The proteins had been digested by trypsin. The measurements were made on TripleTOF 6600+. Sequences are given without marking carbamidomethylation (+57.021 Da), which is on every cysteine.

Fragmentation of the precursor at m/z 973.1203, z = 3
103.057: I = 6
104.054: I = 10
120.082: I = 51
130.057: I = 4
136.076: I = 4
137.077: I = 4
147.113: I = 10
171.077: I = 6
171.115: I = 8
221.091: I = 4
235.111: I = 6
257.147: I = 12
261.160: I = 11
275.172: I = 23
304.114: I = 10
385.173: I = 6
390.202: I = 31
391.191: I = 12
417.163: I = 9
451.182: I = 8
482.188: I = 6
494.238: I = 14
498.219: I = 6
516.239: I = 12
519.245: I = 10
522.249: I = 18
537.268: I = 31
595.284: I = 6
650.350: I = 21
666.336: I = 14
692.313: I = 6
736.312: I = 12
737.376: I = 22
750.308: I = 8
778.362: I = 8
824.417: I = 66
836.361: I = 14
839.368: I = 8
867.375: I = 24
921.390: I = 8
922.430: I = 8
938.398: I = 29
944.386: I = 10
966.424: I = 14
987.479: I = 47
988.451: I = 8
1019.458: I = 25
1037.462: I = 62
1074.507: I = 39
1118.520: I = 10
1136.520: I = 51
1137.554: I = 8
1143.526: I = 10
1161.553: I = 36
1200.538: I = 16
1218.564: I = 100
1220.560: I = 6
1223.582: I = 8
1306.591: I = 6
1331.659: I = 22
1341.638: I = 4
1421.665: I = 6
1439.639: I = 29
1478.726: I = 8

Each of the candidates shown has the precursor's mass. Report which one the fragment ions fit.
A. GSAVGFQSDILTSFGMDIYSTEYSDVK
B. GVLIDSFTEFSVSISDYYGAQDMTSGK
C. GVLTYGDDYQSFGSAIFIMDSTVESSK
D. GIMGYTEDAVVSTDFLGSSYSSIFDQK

Option: D; peptide: GIMGYTEDAVVSTDFLGSSYSSIFDQK. Matched b and y ions stand at 1 for A, 1 for B, 2 for C and 21 for D.

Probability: 99%
Peak labels:
  147.113 y1
  275.172 y2
  390.202 y3
  537.268 y4
  650.350 y5
  737.376 y6
  824.417 y7
  987.479 y8
  494.238 y8^2
  1074.507 y9
  1161.553 y10
  1218.564 y11
  1331.659 y12
  666.336 y12^2
  1478.726 y13
  171.115 b2
  938.398 b9
  1037.462 b10
  1136.520 b11
  1223.582 b12
  1439.639 b14
  1143.526 y10-18
  1200.538 y11-18
  1421.665 y26-18^2
  1019.458 b10-18
  1118.520 b11-18
  1306.591 b13-18
  221.091 internal-GY
  261.160 internal-FL
  304.114 internal-STD
  417.163 internal-TEDA
  451.182 internal-GYTE
  104.054 imm. M
  120.082 imm. F
  136.076 imm. Y